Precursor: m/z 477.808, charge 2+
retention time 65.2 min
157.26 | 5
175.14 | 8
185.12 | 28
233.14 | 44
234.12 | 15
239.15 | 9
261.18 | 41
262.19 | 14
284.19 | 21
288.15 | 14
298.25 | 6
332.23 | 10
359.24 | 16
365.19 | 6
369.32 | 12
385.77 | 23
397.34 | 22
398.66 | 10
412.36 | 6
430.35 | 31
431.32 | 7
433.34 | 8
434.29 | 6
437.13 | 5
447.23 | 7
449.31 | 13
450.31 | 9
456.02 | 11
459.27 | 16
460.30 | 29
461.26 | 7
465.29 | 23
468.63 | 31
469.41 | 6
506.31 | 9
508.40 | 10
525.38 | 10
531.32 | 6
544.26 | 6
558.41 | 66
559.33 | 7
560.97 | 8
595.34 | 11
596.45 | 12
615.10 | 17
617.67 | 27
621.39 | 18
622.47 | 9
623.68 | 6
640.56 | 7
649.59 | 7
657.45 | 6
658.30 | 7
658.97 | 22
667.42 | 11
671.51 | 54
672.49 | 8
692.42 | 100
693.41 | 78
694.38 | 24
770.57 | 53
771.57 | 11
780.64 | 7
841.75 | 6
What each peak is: y1 at 175.14 | y2 at 288.15 | y3 at 359.24 | y4 at 430.35 | y5 at 558.41 | y6 at 671.51 | y7 at 770.57 | y7^2+ at 385.77 | b2 at 185.12 | b3 at 284.19 | b4 at 397.34 | b5 at 525.38 | b6 at 596.45 | b7 at 667.42 | b8 at 780.64 | y4-H2O at 412.36 | b5-NH3 at 508.40 | b7-H2O at 649.59 | a4 at 369.32 | p-H2O^2+ at 468.63 | y4 isotope at 431.32 | y5 isotope at 559.33 | y6 isotope at 672.49 | y7 isotope at 771.57
Proposed peptide: LAVIQAALR
Match confidence: 99%
Mods: none
Calculated monoisotopic mass: 953.6022 Da
Bonds covered: 7 of 8
Protein match: NADH-ubiquinone/plastoquinone oxidoreductase family protein (MXAN_3861, Q1D5N2)
Protein's organism: Myxococcus xanthus

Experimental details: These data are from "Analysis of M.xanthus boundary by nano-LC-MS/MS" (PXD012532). Source organism: Myxococcus xanthus DK 1622. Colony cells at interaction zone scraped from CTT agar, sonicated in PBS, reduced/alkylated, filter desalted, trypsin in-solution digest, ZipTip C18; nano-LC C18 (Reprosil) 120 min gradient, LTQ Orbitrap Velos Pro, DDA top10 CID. Conditions of this sample: strain: DK1622; material: colony cells from interaction zone; medium: CTT agar (1.5%); pairing: wild type with wild type (non-boundary); genotype: wild type. Digestion enzyme: trypsin. These are CID spectra acquired on LTQ Orbitrap Velos. Expect fragment mass errors of up to 0.5 m/z.